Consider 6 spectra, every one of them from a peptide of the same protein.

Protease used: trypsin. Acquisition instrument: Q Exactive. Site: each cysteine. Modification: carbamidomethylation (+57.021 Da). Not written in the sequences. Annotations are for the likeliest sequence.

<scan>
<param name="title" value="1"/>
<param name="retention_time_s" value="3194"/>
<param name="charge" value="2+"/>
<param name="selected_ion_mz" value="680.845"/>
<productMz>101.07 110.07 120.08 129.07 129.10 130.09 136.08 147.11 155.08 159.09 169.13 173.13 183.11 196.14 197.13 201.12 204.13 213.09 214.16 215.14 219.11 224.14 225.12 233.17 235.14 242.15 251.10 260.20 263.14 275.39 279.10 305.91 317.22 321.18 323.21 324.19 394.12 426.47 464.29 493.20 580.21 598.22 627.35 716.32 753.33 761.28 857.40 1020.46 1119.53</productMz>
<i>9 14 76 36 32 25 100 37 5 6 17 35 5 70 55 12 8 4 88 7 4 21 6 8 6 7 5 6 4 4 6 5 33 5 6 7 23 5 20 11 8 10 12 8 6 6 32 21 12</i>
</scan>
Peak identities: y1+ +K = 147.11, y2+ +I = 260.20, y3+ +G = 317.22, y4+ +F = 464.29, y5+ +Y = 627.35, y7+ +DD = 857.40, y8+ +Y = 1020.46, y9+ +V = 1119.53, b2+ +QI = 242.15, y1-H2O+ = 129.10, y1-NH3+ = 130.09, b2-H2O+ = 224.14, b2-NH3+ = 225.12, b3-H2O+ = 323.21, b3-NH3+ = 324.19, b6-H2O+ = 716.32, a1+ = 101.07, a2+ = 214.16, int VY-CO = 235.14, int YD-CO = 251.10, int VY = 263.14, int YD = 279.10, int YDD = 394.12, immonium F = 120.08, immonium Y = 136.08
Candidate peptides:
1. QIVYDDYFGIK [99%]

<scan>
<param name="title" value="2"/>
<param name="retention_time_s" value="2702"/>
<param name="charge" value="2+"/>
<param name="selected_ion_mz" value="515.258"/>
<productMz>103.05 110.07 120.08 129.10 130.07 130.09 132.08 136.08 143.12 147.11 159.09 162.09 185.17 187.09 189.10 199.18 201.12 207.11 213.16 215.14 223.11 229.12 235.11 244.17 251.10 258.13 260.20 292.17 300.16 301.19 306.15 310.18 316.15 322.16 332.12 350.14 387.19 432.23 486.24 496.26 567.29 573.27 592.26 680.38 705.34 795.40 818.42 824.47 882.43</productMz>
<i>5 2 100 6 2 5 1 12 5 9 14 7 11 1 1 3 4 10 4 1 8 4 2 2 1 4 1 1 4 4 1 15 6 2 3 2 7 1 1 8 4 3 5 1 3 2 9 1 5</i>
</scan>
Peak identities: y1+ +K = 147.11, y2+ +Y = 310.18, y3+ +W = 496.26, y4+ +A = 567.29, y5+ +I = 680.38, y6+ +D = 795.40, y7+ +S = 882.43, b2+ +FS = 235.11, b3+ +D = 350.14, y1-H2O+ = 129.10, y1-NH3+ = 130.09, y2-H2O+ = 292.17, b3-H2O+ = 332.12, a2+ = 207.11, int DI-CO = 201.12, int DI = 229.12, int AW = 258.13, int DIA = 300.16, int SDI = 316.15, int SDIA = 387.19, int DIAW = 486.24, immonium F = 120.08, immonium Y = 136.08, immonium W = 159.09
Candidate peptides:
1. FSDIAWYK [99%]
Probable second peptide in the scan: VIILCMGPK/2 at m/z 515.79, with b2+ = 213.16, y2+ = 244.17, y3+ = 301.19, y4+ = 432.23, y5+ = 592.26, y6+ = 705.34, y7+ = 818.42

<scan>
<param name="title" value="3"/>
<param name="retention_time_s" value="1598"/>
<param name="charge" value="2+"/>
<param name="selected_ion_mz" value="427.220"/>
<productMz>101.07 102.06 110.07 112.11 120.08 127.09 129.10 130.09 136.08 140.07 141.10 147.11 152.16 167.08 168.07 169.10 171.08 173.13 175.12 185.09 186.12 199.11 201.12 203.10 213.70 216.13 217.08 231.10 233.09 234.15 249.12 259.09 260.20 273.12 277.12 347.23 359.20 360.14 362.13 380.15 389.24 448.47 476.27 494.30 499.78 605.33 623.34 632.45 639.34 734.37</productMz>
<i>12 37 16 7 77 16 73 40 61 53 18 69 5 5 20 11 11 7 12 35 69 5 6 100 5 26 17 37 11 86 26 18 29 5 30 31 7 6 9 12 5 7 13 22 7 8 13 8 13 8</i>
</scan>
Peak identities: y1+ +K = 147.11, y2+ +S = 234.15, y3+ +L = 347.23, y4+ +F = 494.30, y5+ +E = 623.34, b2+ +TE = 231.10, b3+ +E = 360.14, y1-H2O+ = 129.10, y1-NH3+ = 130.09, y2-H2O+ = 216.13, y5-H2O+ = 605.33, y6-H2O+ = 734.37, a2+ = 203.10, int LS-CO = 173.13, int LS = 201.12, int EF-CO = 249.12, int EE = 259.09, int EF = 277.12, immonium E = 102.06, immonium F = 120.08
Candidate peptides:
1. TEEFLSK [99%]

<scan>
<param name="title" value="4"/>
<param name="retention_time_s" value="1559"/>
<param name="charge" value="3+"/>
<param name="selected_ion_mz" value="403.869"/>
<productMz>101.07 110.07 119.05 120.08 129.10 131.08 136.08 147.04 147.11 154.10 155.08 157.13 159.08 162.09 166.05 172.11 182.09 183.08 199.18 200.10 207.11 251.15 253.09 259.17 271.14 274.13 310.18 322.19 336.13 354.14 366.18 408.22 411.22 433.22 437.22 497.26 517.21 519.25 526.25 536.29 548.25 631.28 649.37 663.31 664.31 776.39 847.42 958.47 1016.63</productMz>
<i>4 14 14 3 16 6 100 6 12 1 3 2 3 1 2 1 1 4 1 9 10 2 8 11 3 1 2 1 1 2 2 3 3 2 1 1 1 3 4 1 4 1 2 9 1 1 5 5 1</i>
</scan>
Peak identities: y1+ +K = 147.11, y2+ +Y = 310.18, y3+ +T = 411.22, y4+ +D = 526.25, y5+ +H = 663.31, y6+ +L = 776.39, y7+ +A = 847.42, y1-H2O+ = 129.10, y8-NH3+ = 958.47, a2+ = 207.11, int AQ-CO = 172.11, int AQ = 200.10, int LH = 251.15, int HD = 253.09, int AQA = 271.14, int ALH = 322.19, int HDT-H2O = 336.13, int HDT = 354.14, int LHD = 366.18, int HDTY = 517.21, immonium Q = 101.07, immonium H = 110.07, immonium Y = 136.08
Candidate peptides:
1. YAQALHDTYK [99%]

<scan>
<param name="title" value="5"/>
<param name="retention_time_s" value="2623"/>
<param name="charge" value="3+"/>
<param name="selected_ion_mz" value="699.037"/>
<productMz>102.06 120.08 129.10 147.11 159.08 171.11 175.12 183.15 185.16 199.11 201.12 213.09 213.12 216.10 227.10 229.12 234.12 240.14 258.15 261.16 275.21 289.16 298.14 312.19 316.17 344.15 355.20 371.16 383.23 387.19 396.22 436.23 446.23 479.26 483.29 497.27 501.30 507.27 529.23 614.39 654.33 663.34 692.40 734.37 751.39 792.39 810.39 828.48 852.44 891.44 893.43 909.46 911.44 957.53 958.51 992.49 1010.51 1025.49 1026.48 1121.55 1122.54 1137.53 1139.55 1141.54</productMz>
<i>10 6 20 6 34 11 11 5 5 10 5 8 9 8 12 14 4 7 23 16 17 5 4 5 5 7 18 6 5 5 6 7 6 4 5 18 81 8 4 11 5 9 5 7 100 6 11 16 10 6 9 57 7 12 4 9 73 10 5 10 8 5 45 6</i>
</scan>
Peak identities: y1+ +K = 147.11, y2+ +K = 275.21, y4+ +PE = 501.30, y5+ +I = 614.39, y7+ +DV = 828.48, y8+ +E = 957.53, y8++ = 479.26, y13++ = 751.39, b2+ +TP = 199.11, b3+ +L = 312.19, b4+ +A = 383.23, b5+ +N = 497.27, b8+ +PSE = 810.39, b9+ +T = 911.44, b10+ +N = 1025.49, y1-H2O+ = 129.10, y4-H2O+ = 483.29, b7-H2O+ = 663.34, b8-H2O+ = 792.39, b9-H2O+ = 893.43, b11-NH3+ = 1121.55, a2+ = 171.11, int TN = 216.10, int PE = 227.10, int EDV = 344.15, int PEK = 355.20, int PLAN = 396.22, int PSETN = 529.23, immonium E = 102.06
Candidate peptides:
1. TPLANPSETNIEDVIPEKK [99%]
Probable second peptide in the scan: SAVETGTPFAFNR/2 at m/z 698.85, with b2+ = 159.08, y1+ = 175.12, b3+ = 258.15, y2+ = 289.16, b4+ = 387.19, y3+ = 436.23, y4+ = 507.27, y5+ = 654.33, y7+ = 852.44, y8+ = 909.46, y9+ = 1010.51, y10+ = 1139.55

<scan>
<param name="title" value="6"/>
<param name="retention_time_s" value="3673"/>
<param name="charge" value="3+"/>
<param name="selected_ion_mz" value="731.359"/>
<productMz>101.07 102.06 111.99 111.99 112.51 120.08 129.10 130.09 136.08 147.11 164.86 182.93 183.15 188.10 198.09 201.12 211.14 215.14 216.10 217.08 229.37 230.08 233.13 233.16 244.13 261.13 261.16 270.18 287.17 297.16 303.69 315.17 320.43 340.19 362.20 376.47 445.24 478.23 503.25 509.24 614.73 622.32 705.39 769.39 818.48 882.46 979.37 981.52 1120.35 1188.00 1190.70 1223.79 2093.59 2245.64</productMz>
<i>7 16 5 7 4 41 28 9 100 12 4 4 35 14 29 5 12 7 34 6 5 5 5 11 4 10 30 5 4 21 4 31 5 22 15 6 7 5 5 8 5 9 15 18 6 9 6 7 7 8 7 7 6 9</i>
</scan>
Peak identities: y1+ +K = 147.11, y2+ +N = 261.16, y3+ +T = 362.20, y4+ +M(ox) = 509.24, y5+ +L = 622.32, y6+ +F = 769.39, b2+ +NT = 216.10, b3+ +V = 315.17, b4+ +Y = 478.23, y1-H2O+ = 129.10, y1-NH3+ = 130.09, y2-NH3+ = 244.13, y4-CH4SO+ = 445.24, y7-CH4SO+ = 818.48, b2-H2O+ = 198.09, b3-H2O+ = 297.16, a2+ = 188.10, a3+ = 287.17, int PI-CO = 183.15, int TV = 201.12, int PI = 211.14, int TD = 217.08, int DGG = 230.08, int LM(ox)-CO = 233.13, int LM(ox) = 261.13, int PIE = 340.19, int YPIE = 503.25, immonium E = 102.06, immonium F = 120.08, immonium Y = 136.08
Candidate peptides:
1. NTVYPIETDGGYLFLM(ox)TNK [99%]

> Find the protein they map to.
prolyl oligopeptidase (TPE_0822, S5ZYW0, Treponema pedis).

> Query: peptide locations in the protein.
QIVYDDYFGIK (6-16), TEEFLSK (43-49), FSDIAWYK (169-176), NTVYPIETDGGYLFLMTNK (278-296), TPLANPSETNIEDVIPEKK (306-324), YAQALHDTYK (633-642).

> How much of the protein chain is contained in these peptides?
Covered residues: 74/687 (11%).